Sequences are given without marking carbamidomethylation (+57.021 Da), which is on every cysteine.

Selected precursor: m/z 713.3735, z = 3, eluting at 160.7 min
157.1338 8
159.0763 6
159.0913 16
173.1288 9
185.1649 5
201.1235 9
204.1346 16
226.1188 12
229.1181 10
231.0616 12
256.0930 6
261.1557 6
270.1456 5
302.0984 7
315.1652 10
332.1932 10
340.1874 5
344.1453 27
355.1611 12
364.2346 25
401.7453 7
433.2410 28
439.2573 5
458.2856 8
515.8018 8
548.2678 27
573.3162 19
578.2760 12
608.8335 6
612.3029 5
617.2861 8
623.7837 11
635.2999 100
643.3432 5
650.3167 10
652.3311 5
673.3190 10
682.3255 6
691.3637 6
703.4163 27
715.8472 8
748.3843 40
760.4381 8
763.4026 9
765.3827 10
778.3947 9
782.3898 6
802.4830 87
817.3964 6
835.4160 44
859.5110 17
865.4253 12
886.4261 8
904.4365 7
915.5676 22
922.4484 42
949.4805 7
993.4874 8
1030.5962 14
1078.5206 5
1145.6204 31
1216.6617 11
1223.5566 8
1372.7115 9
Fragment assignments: nothing assigned
First choice: unidentified
Precursor neutral mass: 2137.099 Da

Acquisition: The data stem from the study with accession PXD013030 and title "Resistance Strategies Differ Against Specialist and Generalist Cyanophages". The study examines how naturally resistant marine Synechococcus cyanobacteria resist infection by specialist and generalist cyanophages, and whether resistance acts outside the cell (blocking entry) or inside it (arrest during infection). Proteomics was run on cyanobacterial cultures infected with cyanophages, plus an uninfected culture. The sample: organism: Synechococcus; treatment: cyanophage infection. Proteins were digested with trypsin. MS instrument: Q Exactive | fragmentation: HCD.